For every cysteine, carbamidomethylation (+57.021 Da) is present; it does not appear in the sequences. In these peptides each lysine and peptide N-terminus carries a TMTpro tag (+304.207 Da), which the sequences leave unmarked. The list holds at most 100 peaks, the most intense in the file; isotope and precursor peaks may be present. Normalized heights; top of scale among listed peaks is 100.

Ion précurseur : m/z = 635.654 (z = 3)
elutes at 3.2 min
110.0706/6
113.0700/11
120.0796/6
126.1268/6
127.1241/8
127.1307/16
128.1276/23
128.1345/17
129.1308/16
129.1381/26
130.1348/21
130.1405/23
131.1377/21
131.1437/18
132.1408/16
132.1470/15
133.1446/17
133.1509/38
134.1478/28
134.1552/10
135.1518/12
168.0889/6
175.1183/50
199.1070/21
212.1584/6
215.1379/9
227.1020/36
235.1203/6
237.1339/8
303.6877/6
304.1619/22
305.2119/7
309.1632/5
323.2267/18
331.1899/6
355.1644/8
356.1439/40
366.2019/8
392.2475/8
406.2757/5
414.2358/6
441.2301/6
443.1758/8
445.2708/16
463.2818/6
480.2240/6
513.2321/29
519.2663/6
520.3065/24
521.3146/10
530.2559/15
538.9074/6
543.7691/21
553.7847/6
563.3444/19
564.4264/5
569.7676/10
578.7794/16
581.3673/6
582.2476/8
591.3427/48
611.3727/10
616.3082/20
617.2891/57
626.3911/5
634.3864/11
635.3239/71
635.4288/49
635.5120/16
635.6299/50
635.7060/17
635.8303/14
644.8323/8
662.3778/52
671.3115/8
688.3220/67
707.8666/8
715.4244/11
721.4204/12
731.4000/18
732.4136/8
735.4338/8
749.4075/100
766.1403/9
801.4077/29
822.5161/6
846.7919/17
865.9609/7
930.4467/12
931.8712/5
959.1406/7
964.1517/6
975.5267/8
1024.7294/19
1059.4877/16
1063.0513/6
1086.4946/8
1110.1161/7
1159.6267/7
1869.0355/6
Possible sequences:
- SAGAASPEELASPEER, 99%
PTMs: only the fixed ones
Formula: C73[13C]7H130N20[15N]2O31
Calculated mass: 1903.9448 Da
Intensity explained: 64%
Backbone bonds with an ion: 14 of 15
Protein: Kelch repeat and BTB domain-containing protein 11 (KBTBD11, O94819)
Protein positions: 82-97
Stretches of unproven order: P13-E14
Fragment matches:
- 175.1183: y1+
- 304.1619: y2+
- 530.2559: y4+
- 617.2891: y5+
- 688.3220: y6+
- 801.4077: y7+
- 930.4467: y8+
- 1059.4877: y9+
- 578.7794: y10++
- 392.2475: b1+
- 463.2818: b2+
- 520.3065: b3+
- 591.3427: b4+
- 662.3778: b5+
- 749.4075: b6+
- 513.2321: y4-NH3+
- 671.3115: y6-NH3+
- 569.7676: y10-H2O++
- 445.2708: b2-H2O+
- 731.4000: b6-H2O+
- 563.3444: a4+
- 634.3864: a5+
- 199.1070: internal PE-CO
- 227.1020: internal PE
- 356.1439: internal PEE
- 443.1758: internal SPEE
- 305.2119: tag ion
- 126.1268: reporter
- 127.1241: reporter
- 127.1307: reporter
- 128.1276: reporter
- 128.1345: reporter
- 129.1308: reporter
- 129.1381: reporter
- 130.1348: reporter
- 130.1405: reporter
- 131.1377: reporter
- 131.1437: reporter
- 132.1408: reporter
- 132.1470: reporter
- 133.1446: reporter
- 133.1509: reporter
- 134.1478: reporter
- 134.1552: reporter
- 135.1518: reporter
- 521.3146: b3+ isotope

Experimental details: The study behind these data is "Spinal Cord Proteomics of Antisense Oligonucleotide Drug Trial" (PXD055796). Species sampled: Homo sapiens. Recorded for this sample: run type: fraction series; material: spinal cord tissue; extract: high-pH reversed-phase peptide fraction; fraction: 23. Digestion enzyme: trypsin. Instrument: Orbitrap Astral; fragmentation: HCD.